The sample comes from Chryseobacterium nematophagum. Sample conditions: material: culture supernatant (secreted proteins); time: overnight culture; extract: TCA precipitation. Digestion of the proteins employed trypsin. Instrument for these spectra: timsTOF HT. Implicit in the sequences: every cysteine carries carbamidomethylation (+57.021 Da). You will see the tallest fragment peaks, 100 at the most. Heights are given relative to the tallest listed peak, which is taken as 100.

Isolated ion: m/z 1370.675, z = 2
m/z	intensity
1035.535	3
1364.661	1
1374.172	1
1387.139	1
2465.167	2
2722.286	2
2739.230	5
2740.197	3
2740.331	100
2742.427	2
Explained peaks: 1035.535: y9; 2465.167: b22; 2740.331: p
Best hit: NSLHEFTQYMNVAAVPSTVFLDEK
Match confidence: 0.60
Other possibilities: something else (0.40)
Precursor neutral mass: 2739.335 Da